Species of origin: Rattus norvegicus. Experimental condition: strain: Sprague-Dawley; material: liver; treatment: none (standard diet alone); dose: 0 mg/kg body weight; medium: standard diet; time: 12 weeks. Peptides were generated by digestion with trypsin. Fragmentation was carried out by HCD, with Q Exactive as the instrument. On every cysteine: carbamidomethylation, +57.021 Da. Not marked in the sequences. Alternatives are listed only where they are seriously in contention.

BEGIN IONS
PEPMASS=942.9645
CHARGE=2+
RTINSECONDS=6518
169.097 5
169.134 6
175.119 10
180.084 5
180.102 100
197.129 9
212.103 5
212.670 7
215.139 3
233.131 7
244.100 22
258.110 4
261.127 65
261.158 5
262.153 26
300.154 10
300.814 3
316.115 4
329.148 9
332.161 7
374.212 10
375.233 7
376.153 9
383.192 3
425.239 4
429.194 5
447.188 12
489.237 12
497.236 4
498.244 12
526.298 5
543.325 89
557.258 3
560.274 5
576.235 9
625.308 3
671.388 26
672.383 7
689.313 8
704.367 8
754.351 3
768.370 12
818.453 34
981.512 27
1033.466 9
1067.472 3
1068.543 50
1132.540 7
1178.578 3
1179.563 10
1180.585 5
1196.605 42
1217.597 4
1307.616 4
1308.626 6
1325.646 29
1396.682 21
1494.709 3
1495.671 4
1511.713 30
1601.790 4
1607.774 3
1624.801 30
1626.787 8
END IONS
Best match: LM[+15.9949]IDAEQSYFQPAISR - 99%
Mods: oxidation on M2
Monoisotopic mass: 1883.9087 Da
Precursor error: +3.0 ppm
Share of listed intensity explained: 68%
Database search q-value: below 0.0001
Precursor neutral mass: 1883.914 Da
Labelled peaks: {"169.097": "int PA", "175.119": "y1", "197.129": "b2-CH4SO", "233.131": "a2", "258.110": "int EQ", "261.127": "b2", "262.153": "y2", "300.154": "int IDA", "316.115": "int DAE", "374.212": "b3", "375.233": "y3", "376.153": "int M[+15.9949]ID", "425.239": "b4-CH4SO", "447.188": "int M[+15.9949]IDA", "489.237": "b4", "526.298": "y5-NH3", "543.325": "y5", "560.274": "b5", "671.388": "y6", "689.313": "b6", "818.453": "y7", "981.512": "y8", "1067.472": "b9", "1068.543": "y9", "1178.578": "y10-H2O", "1179.563": "y10-NH3", "1196.605": "y10", "1308.626": "y11-NH3", "1325.646": "y11", "1396.682": "y12", "1511.713": "y13", "1607.774": "y14-NH3", "1624.801": "y14"}